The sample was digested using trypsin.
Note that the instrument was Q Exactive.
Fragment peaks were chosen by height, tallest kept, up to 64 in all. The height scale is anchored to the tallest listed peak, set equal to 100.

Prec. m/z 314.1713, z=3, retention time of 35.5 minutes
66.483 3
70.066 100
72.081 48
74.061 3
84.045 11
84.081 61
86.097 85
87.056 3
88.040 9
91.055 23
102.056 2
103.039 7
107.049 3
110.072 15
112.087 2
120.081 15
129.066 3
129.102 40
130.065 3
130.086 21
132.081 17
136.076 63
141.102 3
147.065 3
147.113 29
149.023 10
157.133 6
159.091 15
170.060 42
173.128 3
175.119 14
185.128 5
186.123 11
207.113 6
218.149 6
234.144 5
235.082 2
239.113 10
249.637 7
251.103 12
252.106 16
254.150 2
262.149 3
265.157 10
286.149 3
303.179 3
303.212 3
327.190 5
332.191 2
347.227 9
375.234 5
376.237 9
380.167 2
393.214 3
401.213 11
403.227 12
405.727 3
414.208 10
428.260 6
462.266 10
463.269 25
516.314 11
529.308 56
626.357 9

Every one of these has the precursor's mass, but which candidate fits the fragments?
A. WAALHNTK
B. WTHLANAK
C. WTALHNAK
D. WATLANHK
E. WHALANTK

Final answer: B, WTHLANAK. Matched fragment ions of the b and y series: 2 for A, 7 for B, 5 for C, 2 for D and 2 for E.

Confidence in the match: 0.99
Fragment ions: 74.061 [y1^2] | 84.081 [immonium K-NH3] | 86.097 [immonium L/I] | 87.056 [immonium N] | 110.072 [immonium H] | 129.102 [y1-H2O] | 130.086 [y1-NH3] | 147.113 [y1] | 159.091 [immonium W] | 218.149 [y2] | 327.190 [y6^2] | 332.191 [y3] | 403.227 [y4] | 516.314 [y5]